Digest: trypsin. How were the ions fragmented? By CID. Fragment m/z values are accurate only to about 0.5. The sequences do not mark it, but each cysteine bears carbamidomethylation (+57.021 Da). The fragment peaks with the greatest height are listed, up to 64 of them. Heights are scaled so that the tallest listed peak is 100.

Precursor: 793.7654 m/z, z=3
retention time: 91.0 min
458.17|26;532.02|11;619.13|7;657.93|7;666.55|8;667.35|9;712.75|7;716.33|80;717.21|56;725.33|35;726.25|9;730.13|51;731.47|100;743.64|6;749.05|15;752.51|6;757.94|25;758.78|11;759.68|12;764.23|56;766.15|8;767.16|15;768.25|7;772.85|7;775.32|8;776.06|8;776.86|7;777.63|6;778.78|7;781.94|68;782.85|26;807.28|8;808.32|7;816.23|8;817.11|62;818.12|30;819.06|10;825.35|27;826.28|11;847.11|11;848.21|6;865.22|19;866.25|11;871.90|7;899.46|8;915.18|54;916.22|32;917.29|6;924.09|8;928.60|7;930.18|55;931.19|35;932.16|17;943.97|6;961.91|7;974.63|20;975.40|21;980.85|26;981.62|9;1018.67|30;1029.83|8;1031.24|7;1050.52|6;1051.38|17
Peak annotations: 730.13 y6, 817.11 y7 +S, 930.18 y8 +L, 757.94 y14 2+, 807.28 y15 2+ +V, 532.02 b5, 619.13 b6 +S, 766.15 b7 +F, 865.22 b8 +V, 725.33 b14 2+, 781.94 b15 2+ +L, 825.35 b16 2+ +S, 1031.24 b10-H2O, 716.33 b14-H2O 2+, 818.12 y7 isotope, 866.25 b8 isotope, 931.19 y8 isotope
Match: FVSVVSFVPSLSTVLSPETVER
Confidence: fairly confident, 90%
Molecular formula: C109H175N25O34 | Mass error: +0.4 ppm | Intensity explained: 41% | Cleavages seen: 7 of 21 | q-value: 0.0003